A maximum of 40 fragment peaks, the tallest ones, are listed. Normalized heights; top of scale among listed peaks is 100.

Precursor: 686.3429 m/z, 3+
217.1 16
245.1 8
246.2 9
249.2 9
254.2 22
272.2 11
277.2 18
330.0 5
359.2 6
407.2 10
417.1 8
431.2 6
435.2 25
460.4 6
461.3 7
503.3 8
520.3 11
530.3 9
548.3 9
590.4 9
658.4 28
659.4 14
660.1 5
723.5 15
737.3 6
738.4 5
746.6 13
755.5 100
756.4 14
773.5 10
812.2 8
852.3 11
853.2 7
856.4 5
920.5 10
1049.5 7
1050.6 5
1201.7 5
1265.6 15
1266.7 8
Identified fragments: 246.2 is y2+ | 359.2 is y3+ | 460.4 is y4+ | 658.4 is y6+ | 330.0 is y6++ | 773.5 is y7+ | 920.5 is y8+ | 1049.5 is y9+ | 1265.6 is y11+ | 755.5 is y13++ | 812.2 is y14++ | 272.2 is b3+ | 435.2 is b4+ | 548.3 is b5+ | 746.6 is y13-H2O++ | 254.2 is b3-H2O+ | 530.3 is b5-H2O+ | 407.2 is a4+ | 520.3 is a5+ | 659.4 is y6+ isotope | 1050.6 is y9+ isotope | 1266.7 is y11+ isotope
Sequence: ASIYIPFSEQ[Deamidated]M[Oxidation]DPTTLVK
Certainty: very likely
Modified residues: deamidation on Q10 and oxidation on M11 | Chemical formula: C93H145N19O31S | Theoretical neutral mass: 2056.0075 Da | Backbone bonds with an ion: 11 of 17 | Measured neutral mass: 2056.007 Da | Residues the ladder does not order: A1-I3, P6-F7, S8-E9, P13-T14, V17-K18

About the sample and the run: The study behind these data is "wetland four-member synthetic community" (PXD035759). Sample conditions: organism: Ruminiclostridium cellulolyticum + Desulfovibrio vulgaris + Methanospirillum hungatei + Methanosaeta concilii; strain: H10 + Hildenborough + JF-1 + GP6; material: cells (quad-culture cell pellet); medium: modified VM medium with 10 g/L cellulose. Digestion was done with trypsin. Precursors were fragmented using HCD; instrument: LTQ Orbitrap Elite. Fragment tolerance: 0.5 m/z.